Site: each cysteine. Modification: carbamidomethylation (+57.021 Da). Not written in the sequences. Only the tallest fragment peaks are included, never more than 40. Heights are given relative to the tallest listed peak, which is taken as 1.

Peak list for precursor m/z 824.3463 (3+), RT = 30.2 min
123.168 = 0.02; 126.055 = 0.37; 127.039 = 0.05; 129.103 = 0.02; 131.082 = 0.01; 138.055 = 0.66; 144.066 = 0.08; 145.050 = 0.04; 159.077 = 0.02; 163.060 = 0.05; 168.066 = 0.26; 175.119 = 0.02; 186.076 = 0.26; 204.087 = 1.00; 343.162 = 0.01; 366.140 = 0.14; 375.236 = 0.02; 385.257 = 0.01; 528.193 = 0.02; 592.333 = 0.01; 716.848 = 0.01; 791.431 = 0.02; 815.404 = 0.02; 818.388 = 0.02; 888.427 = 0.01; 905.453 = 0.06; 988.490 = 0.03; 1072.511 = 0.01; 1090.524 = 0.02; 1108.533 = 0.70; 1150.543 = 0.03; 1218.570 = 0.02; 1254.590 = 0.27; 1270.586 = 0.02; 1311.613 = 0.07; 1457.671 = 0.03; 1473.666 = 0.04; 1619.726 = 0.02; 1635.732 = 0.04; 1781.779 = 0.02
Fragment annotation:
m/z 175.12: y1
m/z 375.24: y3
m/z 138.06: oxonium HexNAc fragment
m/z 144.07: oxonium HexNAc fragment
m/z 168.07: oxonium HexNAc-2H2O
m/z 186.08: oxonium HexNAc-H2O
m/z 204.09: oxonium HexNAc
m/z 366.14: oxonium HexHexNAc
m/z 528.19: oxonium Hex2HexNAc
m/z 905.45: Y0
m/z 1108.53: Y1
m/z 1254.59: Y1+Fuc
m/z 1311.61: Y2
m/z 1457.67: Y2+Fuc
m/z 1473.67: Y3
m/z 1635.73: Y4
Possible sequences:
* AMDN[Glycan:HexNAc3Hex5Fuc1]VTVR | probable, 90%
Error: +5.4 ppm
Backbone bonds with an ion: 2 of 7
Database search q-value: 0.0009
Precursor neutral mass: 2470.017 Da
Order taken from the database: A1-V5, T6-V7

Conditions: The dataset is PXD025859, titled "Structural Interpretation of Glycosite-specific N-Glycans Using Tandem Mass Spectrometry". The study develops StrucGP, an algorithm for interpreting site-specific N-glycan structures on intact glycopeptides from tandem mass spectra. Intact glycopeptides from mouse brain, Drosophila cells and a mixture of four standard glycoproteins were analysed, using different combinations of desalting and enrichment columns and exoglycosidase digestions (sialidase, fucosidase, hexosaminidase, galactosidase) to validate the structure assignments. Proteins reduced (DTT), alkylated (iodoacetamide), trypsin digested twice, desalted on C18/HLB; intact glycopeptides enriched by Oasis MAX and/or ZIC-HILIC in different orders; some treated with exoglycosidases; LC-MS/MS on Orbitrap Fusion Lumos with stepped collision energy. The sample: organism: Mus musculus; material: brain; treatment: sialidase. Peptides were produced with trypsin as the protease. Setup: Orbitrap Fusion Lumos, HCD.